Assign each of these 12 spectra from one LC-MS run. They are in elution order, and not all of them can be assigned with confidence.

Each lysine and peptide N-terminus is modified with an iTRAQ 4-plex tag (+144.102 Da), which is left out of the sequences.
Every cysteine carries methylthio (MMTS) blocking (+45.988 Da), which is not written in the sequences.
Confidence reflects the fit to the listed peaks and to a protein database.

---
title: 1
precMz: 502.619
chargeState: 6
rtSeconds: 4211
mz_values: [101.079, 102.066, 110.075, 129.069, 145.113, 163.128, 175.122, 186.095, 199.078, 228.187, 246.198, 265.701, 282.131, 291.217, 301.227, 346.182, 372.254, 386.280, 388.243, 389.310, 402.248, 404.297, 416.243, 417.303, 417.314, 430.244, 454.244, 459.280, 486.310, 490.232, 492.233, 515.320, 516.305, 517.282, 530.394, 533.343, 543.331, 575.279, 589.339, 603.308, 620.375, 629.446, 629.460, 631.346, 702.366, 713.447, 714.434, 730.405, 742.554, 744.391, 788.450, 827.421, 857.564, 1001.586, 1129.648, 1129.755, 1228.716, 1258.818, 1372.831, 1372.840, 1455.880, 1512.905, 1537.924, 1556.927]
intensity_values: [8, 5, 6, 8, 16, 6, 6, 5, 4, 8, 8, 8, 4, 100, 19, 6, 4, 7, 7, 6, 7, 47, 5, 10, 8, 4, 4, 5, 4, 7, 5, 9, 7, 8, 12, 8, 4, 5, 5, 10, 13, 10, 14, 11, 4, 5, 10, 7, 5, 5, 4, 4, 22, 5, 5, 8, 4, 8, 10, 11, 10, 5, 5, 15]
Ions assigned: y1 +K (291.22) | y2 +I (404.30) | y3 +E (533.34) | y4 +S (620.38) | b1 +K (417.30) | b2 +I (530.39) | b2++ (265.70) | b3 +V (629.46) | b4 +I (742.55) | b5 +D (857.56) | b6 +K (1129.76) | b7 +E (1258.82) | b8 +N (1372.84) | y3-NH3 (516.31) | y6-NH3++ (430.24) | b9-H2O (1455.88) | b10-H2O (1556.93) | a1 (389.31) | int(KE) (402.25)
Possible sequences:
1) KIVIDKENTTM(ox)IDGAGQQSEIK (secure)
Neutral mass: 3009.670 Da

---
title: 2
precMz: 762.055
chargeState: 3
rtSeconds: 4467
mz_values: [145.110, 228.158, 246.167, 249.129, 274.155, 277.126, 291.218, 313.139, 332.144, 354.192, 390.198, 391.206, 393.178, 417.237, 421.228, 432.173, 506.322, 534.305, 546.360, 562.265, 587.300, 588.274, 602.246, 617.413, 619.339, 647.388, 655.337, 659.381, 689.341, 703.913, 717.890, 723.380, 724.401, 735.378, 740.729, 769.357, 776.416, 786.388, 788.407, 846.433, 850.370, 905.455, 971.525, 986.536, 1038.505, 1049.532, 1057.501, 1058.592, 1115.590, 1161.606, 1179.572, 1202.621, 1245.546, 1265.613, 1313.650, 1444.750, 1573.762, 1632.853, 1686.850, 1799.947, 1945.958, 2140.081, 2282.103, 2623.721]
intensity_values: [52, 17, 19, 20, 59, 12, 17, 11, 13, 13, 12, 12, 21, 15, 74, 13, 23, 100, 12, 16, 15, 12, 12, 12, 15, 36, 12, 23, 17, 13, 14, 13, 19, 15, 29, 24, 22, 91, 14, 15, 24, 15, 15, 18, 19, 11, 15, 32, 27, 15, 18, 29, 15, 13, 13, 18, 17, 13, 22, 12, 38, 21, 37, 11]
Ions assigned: b1 +E (274.16) | b2 +F (421.23) | b3 +I (534.31) | b4 +L (647.39) | b5 +E (776.42) | b10++ (717.89) | b12 +PT (1632.85) | y7-CH4SO (786.39) | y8-CH4SO (1058.59) | y9-H2O (1161.61) | y11-NH3++ (689.34) | y12-CH4SO (1444.75) | y15-CH4SO (1799.95) | b15-NH3 (1945.96) | prec-CH4SO+++ (740.73) | intact tag (145.11)
Possible sequences:
1) EFILENQSGKPTMQAM(ox)R (uncertain)
2) EFILENQSGKPTM(ox)QAMR (uncertain)
The peaks do not settle the modification site.
Neutral mass: 2283.143 Da

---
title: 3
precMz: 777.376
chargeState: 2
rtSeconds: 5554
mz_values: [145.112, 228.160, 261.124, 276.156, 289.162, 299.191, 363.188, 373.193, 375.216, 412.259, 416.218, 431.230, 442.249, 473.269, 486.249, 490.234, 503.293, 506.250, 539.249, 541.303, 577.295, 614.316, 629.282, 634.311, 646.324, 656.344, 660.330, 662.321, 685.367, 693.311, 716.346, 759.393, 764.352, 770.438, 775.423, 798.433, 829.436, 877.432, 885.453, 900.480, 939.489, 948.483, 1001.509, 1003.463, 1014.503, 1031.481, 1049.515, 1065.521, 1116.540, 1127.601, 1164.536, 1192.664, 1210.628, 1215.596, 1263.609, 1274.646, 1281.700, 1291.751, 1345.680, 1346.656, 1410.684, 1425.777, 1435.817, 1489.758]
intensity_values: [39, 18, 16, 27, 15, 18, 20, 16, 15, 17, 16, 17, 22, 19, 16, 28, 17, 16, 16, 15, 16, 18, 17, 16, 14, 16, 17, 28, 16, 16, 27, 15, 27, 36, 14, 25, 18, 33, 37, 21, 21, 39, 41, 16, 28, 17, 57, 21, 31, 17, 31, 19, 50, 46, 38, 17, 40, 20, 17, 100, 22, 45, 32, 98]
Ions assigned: y3 +GGR (289.16) | y5 +LT (503.29) | b2 +AM(ox) (363.19) | y11-CH4SO (1127.60) | y12-CH4SO (1274.65)
Possible sequences:
1) AM(ox)LEDM(ox)AILTGGR (probable)
Neutral mass: 1552.737 Da

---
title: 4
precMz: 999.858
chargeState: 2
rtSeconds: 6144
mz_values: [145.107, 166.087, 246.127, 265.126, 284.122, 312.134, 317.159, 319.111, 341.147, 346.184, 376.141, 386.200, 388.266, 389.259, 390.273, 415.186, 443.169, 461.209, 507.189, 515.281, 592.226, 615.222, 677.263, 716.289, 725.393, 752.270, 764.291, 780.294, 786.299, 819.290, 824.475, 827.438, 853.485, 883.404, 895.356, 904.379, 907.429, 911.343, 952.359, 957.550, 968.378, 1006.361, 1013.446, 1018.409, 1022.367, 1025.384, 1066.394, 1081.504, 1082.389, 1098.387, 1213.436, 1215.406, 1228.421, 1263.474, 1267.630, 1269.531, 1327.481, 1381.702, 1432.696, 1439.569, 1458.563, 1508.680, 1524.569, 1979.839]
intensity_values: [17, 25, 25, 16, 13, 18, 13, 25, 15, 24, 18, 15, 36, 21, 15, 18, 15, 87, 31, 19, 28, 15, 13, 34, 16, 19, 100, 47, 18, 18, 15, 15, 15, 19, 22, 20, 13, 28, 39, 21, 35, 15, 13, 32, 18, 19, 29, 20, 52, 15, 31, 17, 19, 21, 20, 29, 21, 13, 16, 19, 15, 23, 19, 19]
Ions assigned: y1 +F (166.09) | y9 (786.30) | b3 +SGG (346.18) | b4 +D (461.21) | b7 +M(ox)GD (780.29) | b8 +M (911.34) | b10 +GG (1025.38) | b11 +G (1082.39) | b12 +M (1213.44) | b14 +GG (1327.48)
Possible sequences:
1) SGGDM(ox)GDMGGGMGGMGGM(ox)GGF (uncertain)
2) SGGDM(ox)GDMGGGMGGM(ox)GGMGGF (outside chance)
3) SGGDMGDM(ox)GGGMGGMGGM(ox)GGF (outside chance)
4) SGGDMGDM(ox)GGGMGGM(ox)GGMGGF (outside chance)
The peaks do not settle the modification site.
Neutral mass: 1997.701 Da

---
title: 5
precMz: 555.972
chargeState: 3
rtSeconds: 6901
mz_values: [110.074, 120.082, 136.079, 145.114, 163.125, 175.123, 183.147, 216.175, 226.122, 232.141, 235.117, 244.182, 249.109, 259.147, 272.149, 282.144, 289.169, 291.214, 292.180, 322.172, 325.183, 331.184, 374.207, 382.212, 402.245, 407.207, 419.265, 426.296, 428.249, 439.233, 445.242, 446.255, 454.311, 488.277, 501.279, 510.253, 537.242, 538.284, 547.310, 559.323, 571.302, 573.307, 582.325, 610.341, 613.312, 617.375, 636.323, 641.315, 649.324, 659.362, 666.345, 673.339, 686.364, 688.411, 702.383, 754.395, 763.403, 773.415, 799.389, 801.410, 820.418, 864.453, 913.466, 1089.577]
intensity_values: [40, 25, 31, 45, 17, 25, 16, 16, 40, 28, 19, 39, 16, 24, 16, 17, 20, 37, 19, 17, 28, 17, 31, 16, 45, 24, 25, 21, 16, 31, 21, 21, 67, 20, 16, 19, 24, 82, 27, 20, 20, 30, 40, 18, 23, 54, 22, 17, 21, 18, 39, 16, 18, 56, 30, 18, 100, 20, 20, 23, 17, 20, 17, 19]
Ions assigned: y3 +INR (402.25) | y5 +AH (610.34) | y10++ (547.31) | b1 +V (244.18) | b4 +VDD (573.31) | b6 +LD (801.41) | a6 (773.42) | immonium H (110.07)
Possible sequences:
1) VVDDLDAAIAHINR (probable)
Neutral mass: 1664.894 Da

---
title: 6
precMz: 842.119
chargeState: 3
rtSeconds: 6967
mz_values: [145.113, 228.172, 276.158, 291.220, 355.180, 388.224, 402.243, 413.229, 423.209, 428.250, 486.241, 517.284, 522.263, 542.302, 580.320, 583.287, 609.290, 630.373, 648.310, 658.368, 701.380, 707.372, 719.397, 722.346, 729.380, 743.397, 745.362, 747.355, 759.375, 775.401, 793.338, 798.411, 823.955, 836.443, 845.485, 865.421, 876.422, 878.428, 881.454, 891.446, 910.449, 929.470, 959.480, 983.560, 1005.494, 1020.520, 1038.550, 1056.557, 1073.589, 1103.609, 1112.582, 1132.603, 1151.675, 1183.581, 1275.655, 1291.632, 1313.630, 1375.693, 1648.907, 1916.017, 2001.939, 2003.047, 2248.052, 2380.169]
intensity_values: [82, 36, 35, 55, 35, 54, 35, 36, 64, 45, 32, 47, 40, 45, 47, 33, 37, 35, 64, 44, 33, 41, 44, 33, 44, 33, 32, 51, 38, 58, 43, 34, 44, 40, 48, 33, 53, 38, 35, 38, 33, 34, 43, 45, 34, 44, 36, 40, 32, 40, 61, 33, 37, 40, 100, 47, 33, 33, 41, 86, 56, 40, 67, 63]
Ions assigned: y3 +HTR (413.23) | y9 (983.56) | y10 +E (1112.58) | y11 +Y (1275.66) | y13++ +KV (823.96) | y16 +PGD (1916.02) | y17 +S (2003.05) | y18+++ +V (701.38) | b7 (878.43) | b13++ (865.42) | b17++ (1056.56) | b8-H2O (1132.60) | prec-NH3+++ (836.44) | int(PGDK) (542.30)
Possible sequences:
1) MFVSPGDKVYEGMVIGIHTR (probable)
Neutral mass: 2523.335 Da

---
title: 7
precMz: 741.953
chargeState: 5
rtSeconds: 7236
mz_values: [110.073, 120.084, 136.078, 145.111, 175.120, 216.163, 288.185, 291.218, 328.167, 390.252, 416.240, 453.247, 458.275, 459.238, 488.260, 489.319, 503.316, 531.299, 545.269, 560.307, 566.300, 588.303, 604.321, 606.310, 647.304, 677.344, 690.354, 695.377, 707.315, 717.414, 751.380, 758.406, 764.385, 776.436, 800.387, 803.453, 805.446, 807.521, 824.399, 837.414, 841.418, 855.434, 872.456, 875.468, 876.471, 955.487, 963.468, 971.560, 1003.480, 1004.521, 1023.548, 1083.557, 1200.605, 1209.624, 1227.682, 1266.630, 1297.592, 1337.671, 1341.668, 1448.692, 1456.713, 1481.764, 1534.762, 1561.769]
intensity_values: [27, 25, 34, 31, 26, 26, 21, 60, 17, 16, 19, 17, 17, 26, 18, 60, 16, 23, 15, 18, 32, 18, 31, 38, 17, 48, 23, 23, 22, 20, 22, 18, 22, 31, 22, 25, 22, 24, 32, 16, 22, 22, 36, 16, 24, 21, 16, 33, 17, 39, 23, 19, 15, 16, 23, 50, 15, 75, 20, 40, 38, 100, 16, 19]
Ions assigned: y1 +K (291.22) | y3 +PT (489.32) | y5 +ID (717.41) | y13++ (800.39) | b3 +VVD (458.28) | b11 (1456.71) | b12++ +A (764.39) | y9-H2O++ (566.30) | b14-H2O++ (841.42) | b16-H2O++ (963.47) | immonium Y (136.08) | intact tag (145.11)
Possible sequences:
1) VVDGKDGYGYNAATDEYGDMFEM(ox)GVIDPTK (uncertain)
2) VVDGKDGYGYNAATDEYGDM(ox)FEMGVIDPTK (outside chance)
The peaks do not settle the modification site.
Neutral mass: 3704.729 Da

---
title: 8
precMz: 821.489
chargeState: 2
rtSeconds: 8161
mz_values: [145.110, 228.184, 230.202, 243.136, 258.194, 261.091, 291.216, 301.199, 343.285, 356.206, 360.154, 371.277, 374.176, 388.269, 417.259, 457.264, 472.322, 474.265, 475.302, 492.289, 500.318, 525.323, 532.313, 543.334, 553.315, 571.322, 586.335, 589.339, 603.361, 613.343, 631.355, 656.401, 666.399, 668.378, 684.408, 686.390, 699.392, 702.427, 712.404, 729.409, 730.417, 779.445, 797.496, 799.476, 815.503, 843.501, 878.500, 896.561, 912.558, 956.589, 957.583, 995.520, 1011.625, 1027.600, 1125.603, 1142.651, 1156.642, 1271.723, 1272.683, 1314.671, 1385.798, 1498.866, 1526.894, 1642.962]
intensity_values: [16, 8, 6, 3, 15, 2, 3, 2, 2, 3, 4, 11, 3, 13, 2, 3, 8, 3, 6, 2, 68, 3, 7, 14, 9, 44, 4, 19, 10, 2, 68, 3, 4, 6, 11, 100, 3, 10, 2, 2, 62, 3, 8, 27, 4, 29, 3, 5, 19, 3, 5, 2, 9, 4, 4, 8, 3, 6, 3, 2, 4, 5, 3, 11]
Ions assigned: y2 +KP (388.27) | y3 +S (475.30) | y4 +G (532.31) | y5 +G (589.34) | y6 +P (686.39) | y7 +L (799.48) | y8 +I (912.56) | y9 +V (1011.63) | y10 +M (1142.65) | y11 +E (1271.72) | b1 +L (258.19) | b2 +L (371.28) | b3 +E (500.32) | b4 +M (631.36) | b5 +V (730.42) | b6 +I (843.50) | b7 +L (956.59) | b12 (1526.89) | y5-H2O (571.32) | y6-H2O (668.38) | b4-H2O (613.34) | b5-H2O (712.40) | a1 (230.20) | a2 (343.29) | a3 (472.32) | a4 (603.36) | a5 (702.43) | int(EM) (261.09) | int(EMV) (360.15) | int(GSK) (417.26) | intact tag (145.11)
Possible sequences:
1) LLEMVILPGGSKP (secure)
Neutral mass: 1640.963 Da

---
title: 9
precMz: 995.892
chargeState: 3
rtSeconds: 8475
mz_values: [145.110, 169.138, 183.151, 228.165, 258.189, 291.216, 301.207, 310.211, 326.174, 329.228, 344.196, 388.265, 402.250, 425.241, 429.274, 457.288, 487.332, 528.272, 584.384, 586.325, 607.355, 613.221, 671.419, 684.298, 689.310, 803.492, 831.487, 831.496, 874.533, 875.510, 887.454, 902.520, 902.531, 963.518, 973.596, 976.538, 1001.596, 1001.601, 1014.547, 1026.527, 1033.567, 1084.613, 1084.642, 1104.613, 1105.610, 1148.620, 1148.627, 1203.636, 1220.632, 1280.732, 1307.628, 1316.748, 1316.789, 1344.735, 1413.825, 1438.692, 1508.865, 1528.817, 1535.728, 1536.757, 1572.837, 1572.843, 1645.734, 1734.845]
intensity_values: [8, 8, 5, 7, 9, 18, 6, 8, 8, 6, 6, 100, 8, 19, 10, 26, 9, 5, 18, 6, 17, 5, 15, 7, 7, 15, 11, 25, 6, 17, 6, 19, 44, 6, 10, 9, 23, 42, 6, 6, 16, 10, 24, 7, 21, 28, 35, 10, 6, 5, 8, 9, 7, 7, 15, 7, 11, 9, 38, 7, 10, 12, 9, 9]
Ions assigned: y1 +K (291.22) | y2 +P (388.27) | y3 +V (487.33) | y4 +P (584.38) | y5 +S (671.42) | y7 +GF (875.51) | y9 +GT (1033.57) | y10 +A (1104.61) | y12 +IV (1316.79) | y13 +P (1413.83) | b5 (831.50) | b6 +A (902.53) | b7 +V (1001.60) | b8 +M(ox) (1148.63) | b10 +PV (1344.74) | b12 +ID (1572.84) | b19++ (1084.61) | b8-CH4SO (1084.64) | b12-CH4SO (1508.87) | a6 (874.53) | int(PVI) (310.21) | int(PVID) (425.24) | intact tag (145.11)
Possible sequences:
1) KGPPYAVM(ox)PVIDPIVAGTGFSPVPK (secure)
Neutral mass: 2984.654 Da
Looks chimeric with: LAQPMSDAALQDLFATR (2+, m/z 996.51): b2 (329.23) | b3 (457.29) | y5 (607.36) | y8 (963.52) | y13 (1438.69) | y16 (1734.85)

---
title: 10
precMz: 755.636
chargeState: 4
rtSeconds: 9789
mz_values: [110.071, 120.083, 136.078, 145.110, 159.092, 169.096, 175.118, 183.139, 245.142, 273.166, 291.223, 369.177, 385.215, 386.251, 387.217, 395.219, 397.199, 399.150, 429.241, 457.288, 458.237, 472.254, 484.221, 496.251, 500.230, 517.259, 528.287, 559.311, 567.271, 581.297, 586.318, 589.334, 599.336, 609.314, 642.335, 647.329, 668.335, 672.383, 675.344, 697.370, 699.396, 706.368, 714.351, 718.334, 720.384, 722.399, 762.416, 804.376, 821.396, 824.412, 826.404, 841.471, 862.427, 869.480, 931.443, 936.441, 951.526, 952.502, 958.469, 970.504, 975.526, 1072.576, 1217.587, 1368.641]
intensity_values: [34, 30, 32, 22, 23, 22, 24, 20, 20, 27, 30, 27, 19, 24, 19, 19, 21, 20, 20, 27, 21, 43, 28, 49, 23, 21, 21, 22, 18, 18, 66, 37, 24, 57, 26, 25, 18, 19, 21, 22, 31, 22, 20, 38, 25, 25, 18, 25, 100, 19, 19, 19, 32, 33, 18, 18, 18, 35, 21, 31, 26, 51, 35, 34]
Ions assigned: y1 +R (175.12) | y5 (589.33) | y8 +SAD (862.43) | y9 +L (975.53) | y10 +P (1072.58) | b1 +Q (273.17) | b3 +AQ (472.25) | b4 +H (609.31) | b5 +L (722.40) | b6 +F (869.48) | b7 +T (970.50) | b11 (1368.64) | y3-H2O (387.22) | y10-NH3++ (528.29) | b7-H2O (952.50) | a6 (841.47) | int(PDAD) (399.15) | immonium H (110.07) | immonium F (120.08) | intact tag (145.11)
Possible sequences:
1) QAQHLFTPDADAPALLNPLSADLAVMR (probable)
Neutral mass: 3018.515 Da

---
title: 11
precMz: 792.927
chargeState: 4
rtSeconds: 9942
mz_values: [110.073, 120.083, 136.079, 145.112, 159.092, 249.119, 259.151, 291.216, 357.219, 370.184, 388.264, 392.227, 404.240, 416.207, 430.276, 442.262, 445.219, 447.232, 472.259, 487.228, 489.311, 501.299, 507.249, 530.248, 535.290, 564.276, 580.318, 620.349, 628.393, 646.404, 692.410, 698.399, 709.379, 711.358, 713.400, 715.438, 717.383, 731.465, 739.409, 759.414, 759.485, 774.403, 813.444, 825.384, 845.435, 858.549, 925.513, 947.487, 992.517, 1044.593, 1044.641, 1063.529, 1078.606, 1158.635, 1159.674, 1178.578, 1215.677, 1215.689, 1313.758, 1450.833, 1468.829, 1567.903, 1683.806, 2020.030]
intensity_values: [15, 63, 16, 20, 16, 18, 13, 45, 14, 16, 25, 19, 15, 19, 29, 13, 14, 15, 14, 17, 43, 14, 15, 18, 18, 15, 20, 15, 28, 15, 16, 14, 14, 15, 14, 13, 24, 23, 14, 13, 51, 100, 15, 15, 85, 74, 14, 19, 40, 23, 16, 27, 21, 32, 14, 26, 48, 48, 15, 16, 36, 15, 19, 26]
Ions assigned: y4 (430.28) | y7 +GTE (717.38) | y8 +G (774.40) | y9 +A (845.44) | y10 +F (992.52) | y11 +A (1063.53) | y12 +D (1178.58) | b4 (646.40) | b5 +I (759.49) | b6 +V (858.55) | b7 +W (1044.64) | b9 +NG (1215.69) | b12 +PVG (1468.83) | b13 +V (1567.90) | y16-NH3 (1683.81) | b4-H2O (628.39) | b12-H2O (1450.83) | immonium F (120.08) | immonium W (159.09)
Possible sequences:
1) KAGTIVWNGPVGVFEFDAFAGGTEAIAR (probable)
Neutral mass: 3167.679 Da

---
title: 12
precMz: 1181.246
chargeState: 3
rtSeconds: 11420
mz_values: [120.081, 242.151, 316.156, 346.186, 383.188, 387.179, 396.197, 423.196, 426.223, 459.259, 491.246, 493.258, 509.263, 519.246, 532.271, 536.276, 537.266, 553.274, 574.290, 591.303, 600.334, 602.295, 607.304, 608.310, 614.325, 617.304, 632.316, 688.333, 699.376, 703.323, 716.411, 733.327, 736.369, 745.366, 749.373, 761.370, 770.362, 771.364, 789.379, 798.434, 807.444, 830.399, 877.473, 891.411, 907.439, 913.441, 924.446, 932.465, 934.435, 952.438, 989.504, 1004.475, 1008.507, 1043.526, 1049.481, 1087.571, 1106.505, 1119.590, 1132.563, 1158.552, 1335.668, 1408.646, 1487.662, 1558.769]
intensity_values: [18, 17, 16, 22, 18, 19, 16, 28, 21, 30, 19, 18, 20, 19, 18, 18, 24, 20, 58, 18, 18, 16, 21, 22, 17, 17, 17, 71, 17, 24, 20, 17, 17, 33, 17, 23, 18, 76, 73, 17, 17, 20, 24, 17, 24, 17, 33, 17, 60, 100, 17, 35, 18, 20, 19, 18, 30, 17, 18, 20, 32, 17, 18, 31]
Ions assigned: b3 +GGS (346.19) | b4 +I (459.26) | b5 +D (574.29) | b6 +N (688.33) | b7 +T (789.38) | b8 +Y (952.44) | b9 +P (1049.48) | b10 +G (1106.51) | b15 (1558.77) | b7-H2O (771.36) | b8-H2O (934.44) | a8 (924.45) | int(PGPNG) (423.20) | int(PGPNGL) (536.28) | immonium F (120.08)
Possible sequences:
1) GGSIDNTYPGPNGLAPINGVAYNTLMLQFQAGF (uncertain)
Neutral mass: 3540.716 Da

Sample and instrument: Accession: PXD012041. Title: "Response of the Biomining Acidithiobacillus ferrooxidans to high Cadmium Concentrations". Material from Acidithiobacillus ferrooxidans ATCC 53993 was analysed. Conditions of this sample: strain: ATCC 53993; material: cells; itraq mix: control (114), adapted to 100 mM CdSO4 (115), 60 min shock in 75 mM CdSO4 (116). Protease for the digest: trypsin. The peptides were measured on TripleTOF 5600.